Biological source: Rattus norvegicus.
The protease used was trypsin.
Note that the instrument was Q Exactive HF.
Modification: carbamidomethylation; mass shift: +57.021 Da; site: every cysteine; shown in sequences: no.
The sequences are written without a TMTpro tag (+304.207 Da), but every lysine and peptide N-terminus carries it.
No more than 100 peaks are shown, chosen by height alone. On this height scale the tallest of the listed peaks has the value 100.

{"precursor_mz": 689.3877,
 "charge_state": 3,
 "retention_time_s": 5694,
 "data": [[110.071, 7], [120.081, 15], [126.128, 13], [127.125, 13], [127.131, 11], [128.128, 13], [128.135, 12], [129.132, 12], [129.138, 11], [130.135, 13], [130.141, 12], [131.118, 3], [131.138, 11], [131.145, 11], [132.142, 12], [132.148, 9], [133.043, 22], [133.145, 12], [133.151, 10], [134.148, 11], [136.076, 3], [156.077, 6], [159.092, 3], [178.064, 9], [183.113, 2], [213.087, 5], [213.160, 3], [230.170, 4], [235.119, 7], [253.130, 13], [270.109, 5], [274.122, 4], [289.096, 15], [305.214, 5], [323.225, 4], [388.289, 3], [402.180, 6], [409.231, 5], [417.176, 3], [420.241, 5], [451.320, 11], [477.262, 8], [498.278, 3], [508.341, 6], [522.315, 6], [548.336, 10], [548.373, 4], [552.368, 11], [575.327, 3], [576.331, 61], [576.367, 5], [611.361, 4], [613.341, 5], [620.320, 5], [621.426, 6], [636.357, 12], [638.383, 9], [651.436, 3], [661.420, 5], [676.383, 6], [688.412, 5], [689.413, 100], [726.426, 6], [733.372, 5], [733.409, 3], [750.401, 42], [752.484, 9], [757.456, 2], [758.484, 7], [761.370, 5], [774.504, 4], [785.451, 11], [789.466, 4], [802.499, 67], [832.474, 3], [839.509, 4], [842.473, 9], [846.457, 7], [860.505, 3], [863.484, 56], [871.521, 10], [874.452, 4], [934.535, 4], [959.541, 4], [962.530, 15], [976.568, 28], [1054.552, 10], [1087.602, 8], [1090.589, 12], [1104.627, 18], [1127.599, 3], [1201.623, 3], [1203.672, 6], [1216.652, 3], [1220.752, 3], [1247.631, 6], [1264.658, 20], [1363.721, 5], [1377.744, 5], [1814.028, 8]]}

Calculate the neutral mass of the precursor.
2065.141 Da, found by subtracting 1.00728 from the m/z and multiplying the difference by 3.

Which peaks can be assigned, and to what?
[(156.077, "y1 +H"), (253.130, "y2 +P"), (409.231, "y3 +R"), (522.315, "y4 +L"), (636.357, "y5 +N"), (750.401, "y6 +N"), (863.484, "y7 +L"), (976.568, "y8 +L"), (1104.627, "y9 +Q"), (1264.658, "y10 +C"), (1377.744, "y11 +L"), (420.241, "b1 +D"), (477.262, "b2 +G"), (576.331, "b3 +V"), (802.499, "b5 +LL"), (962.530, "b6 +C"), (1090.589, "b7 +Q"), (1203.672, "b8 +L"), (1814.028, "b13"), (235.119, "y2-H2O"), (733.372, "y6-NH3"), (846.457, "y7-NH3"), (959.541, "y8-NH3"), (1087.602, "y9-NH3"), (1247.631, "y10-NH3"), (548.336, "a3"), (774.504, "a5"), (934.535, "a6"), (213.160, "internal VL"), (274.122, "internal LC"), (289.096, "internal CQ"), (402.180, "internal LCQ"), (498.278, "internal NNLR"), (110.071, "immonium H"), (133.043, "immonium C(cam)"), (305.214, "tag ion"), (126.128, "reporter"), (127.125, "reporter"), (127.131, "reporter"), (128.128, "reporter"), (128.135, "reporter"), (129.132, "reporter"), (129.138, "reporter"), (130.135, "reporter"), (130.141, "reporter"), (131.138, "reporter"), (131.145, "reporter"), (132.142, "reporter"), (132.148, "reporter"), (133.145, "reporter"), (133.151, "reporter"), (134.148, "reporter")]

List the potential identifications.
DGVLLCQLLNNLRPH 99%

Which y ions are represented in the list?
y1, y2, y3, y4, y5, y6, y7, y8, y9, y10 and y11.